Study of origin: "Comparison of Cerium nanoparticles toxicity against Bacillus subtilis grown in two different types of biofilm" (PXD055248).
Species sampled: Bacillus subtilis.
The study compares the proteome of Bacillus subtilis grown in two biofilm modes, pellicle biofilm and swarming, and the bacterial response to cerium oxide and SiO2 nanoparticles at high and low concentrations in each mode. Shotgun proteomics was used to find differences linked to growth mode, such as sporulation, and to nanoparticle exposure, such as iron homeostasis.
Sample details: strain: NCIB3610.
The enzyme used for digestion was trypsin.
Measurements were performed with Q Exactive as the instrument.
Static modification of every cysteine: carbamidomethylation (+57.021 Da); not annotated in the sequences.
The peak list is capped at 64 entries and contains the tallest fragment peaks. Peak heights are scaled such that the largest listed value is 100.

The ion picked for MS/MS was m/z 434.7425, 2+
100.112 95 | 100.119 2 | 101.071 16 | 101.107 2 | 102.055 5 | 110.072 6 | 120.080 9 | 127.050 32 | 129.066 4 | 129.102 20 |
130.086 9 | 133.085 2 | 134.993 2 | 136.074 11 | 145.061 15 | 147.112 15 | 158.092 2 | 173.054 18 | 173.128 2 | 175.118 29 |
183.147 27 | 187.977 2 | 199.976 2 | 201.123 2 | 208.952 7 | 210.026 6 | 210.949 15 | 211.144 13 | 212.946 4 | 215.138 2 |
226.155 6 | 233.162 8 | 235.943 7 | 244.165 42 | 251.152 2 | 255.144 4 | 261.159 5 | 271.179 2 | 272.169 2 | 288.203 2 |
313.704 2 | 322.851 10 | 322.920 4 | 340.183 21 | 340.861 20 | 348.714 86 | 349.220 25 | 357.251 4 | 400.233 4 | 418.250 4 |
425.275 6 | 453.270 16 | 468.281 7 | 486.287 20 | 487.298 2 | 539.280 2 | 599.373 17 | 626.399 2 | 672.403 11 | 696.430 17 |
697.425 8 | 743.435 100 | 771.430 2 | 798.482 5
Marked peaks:
* 147.112 = y1
* 244.165 = y2
* 357.251 = y3
* 486.287 = y4
* 599.373 = y5
* 696.430 = y6
* 348.714 = y6++
* 173.054 = b2
* 129.102 = y1-H2O
* 130.086 = y1-NH3
* 226.155 = y2-H2O
* 468.281 = y4-H2O
* 145.061 = a2
* 340.183 = int(PIE)
* 453.270 = int(PIEI)
* 101.107 = immonium K
* 102.055 = immonium E
Interpretation: GDPIEIPK
Assignment confidence: 99%
Mods: none
Elemental formula: C39H65N9O13
Calculated mass: 867.4702 Da
Mass error: +0.3 ppm
Matched intensity: 38%
Backbone bonds with an ion: 6 of 7
Taxon: Bacillus subtilis
Measured neutral mass: 867.470 Da
Peptide ends: one end was not made by the enzyme